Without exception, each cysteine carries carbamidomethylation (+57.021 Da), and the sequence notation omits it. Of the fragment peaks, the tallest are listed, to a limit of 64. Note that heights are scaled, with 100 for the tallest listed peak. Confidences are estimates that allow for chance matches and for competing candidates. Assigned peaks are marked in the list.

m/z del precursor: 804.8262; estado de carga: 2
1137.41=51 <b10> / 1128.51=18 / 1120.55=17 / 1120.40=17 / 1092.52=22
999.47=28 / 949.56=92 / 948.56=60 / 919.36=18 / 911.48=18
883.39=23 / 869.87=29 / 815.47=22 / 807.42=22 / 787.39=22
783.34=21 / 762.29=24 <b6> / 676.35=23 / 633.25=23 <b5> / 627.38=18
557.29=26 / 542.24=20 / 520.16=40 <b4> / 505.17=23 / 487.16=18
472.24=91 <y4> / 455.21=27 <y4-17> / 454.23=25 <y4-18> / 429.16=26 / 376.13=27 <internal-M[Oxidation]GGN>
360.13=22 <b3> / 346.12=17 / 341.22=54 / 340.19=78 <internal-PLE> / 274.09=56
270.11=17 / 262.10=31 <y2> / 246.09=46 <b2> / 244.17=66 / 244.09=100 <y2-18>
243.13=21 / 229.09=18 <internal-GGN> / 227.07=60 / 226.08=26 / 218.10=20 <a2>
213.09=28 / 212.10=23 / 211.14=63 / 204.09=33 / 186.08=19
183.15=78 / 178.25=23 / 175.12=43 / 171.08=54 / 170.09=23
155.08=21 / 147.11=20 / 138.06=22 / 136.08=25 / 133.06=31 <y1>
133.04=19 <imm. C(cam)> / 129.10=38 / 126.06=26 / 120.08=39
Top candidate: NMNCIEM[Oxidation]GGNPLEN (prob. 99%)
Mods: oxidation on M7 | Precursor error: +0.0 ppm | Bond coverage: 8 of 13 | Protein's organism: Homo sapiens | Measured neutral mass: 1607.638 Da | Specificity: one end was not made by the enzyme | Stretches of unproven order: N1-M2, M7-N10, P11-L12

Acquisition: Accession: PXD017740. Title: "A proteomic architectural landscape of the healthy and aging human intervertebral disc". The sample material stems from Homo sapiens. Proteins were proteolysed with trypsin. The mass spectrometer used was Orbitrap Fusion Lumos, with HCD as the fragmentation method.